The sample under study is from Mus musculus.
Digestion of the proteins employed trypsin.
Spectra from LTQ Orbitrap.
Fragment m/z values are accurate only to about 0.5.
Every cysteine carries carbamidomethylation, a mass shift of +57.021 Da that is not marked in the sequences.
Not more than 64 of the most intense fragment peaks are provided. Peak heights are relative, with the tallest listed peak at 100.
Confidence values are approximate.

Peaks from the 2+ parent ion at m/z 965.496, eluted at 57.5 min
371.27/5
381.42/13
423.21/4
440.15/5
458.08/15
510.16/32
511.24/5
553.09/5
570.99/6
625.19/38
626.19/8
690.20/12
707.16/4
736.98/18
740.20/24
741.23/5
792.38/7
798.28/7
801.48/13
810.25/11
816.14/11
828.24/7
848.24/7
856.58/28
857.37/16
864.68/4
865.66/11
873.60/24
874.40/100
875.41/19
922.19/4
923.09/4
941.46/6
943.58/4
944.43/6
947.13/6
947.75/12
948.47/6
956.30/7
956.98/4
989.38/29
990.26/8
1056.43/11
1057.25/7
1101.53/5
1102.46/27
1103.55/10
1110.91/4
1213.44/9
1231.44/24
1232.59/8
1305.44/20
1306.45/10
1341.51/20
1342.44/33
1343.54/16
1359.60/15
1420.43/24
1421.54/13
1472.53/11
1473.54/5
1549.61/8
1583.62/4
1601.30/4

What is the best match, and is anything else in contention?
SIQEIQELDK(+6.02)DDESLR(+6.02)
Match confidence: 99%

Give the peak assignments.
y(7) 874.40, y(5) 625.19, y(11)-NH3 1342.44, y(4) 510.16, y(8) 989.38, y(9) 1102.46, b(12) 1420.43, y(10) 1231.44, y(6) 740.20, y(11)-H2O 1341.51, b(11) 1305.44, y(7) isotope 875.41, y(12) 2+ 736.98, y(11)-NH3 isotope 1343.54, b(4) 458.08, y(11) 1359.60, b(12) isotope 1421.54, y(13) 2+ 801.48, b(9) 1056.43, y(12) 1472.53, b(7)-H2O 810.25, y(14) 2+ 865.66, y(9) isotope 1103.55, b(11) isotope 1306.45, y(10)-H2O 1213.44, y(8) isotope 990.26, y(5) isotope 626.19, y(10) isotope 1232.59, b(13) 1549.61, b(9) isotope 1057.25, precursor-H2O 2+ 956.30, b(7) 828.24, y(13)-H2O 2+ 792.38, b(8) 941.46, b(4)-H2O 440.15, b(5)-H2O 553.09, y(4) isotope 511.24, y(12) isotope 1473.54, y(6) isotope 741.23, y(13)-H2O 1583.62